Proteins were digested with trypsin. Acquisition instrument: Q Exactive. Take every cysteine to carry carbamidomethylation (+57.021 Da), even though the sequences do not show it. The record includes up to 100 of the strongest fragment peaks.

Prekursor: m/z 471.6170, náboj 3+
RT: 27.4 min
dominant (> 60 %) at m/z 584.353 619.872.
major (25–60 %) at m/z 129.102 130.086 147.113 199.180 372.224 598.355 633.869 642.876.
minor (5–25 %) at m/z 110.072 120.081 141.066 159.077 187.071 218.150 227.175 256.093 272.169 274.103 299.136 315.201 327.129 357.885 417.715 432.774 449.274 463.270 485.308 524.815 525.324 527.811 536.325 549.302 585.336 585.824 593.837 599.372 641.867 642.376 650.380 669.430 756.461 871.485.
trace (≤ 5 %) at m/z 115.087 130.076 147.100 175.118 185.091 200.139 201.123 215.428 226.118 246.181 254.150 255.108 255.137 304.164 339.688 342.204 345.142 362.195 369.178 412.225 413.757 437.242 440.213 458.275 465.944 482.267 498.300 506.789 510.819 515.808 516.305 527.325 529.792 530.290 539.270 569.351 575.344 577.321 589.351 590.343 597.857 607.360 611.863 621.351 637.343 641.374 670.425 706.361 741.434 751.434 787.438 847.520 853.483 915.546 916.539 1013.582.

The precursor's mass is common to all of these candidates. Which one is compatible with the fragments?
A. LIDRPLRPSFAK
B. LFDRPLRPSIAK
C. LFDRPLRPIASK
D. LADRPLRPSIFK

Candidate A, LIDRPLRPSFAK.

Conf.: almost certain
Peaks accounted for:
120.081 → imm(F)
129.102 → y1-H2O
130.086 → y1-NH3
147.113 → y1
199.180 → a2
200.139 → y2-H2O
201.123 → y2-NH3
218.150 → y2
227.175 → b2
342.204 → b3
357.885 → y9+++
432.774 → b7++
449.274 → y8-H2O++
458.275 → y8++
465.944 → p-NH3+++
498.300 → b4
515.808 → b9-H2O++
516.305 → b9-NH3++
524.815 → b9++
527.325 → y9-H2O++
527.811 → y9-NH3++
536.325 → y9++
549.302 → y5
589.351 → b10-H2O++
593.837 → y10++
598.355 → b10++
633.869 → b11++
641.374 → y11-H2O++
641.867 → y11-NH3++
650.380 → y11++
847.520 → b7-NH3
915.546 → y8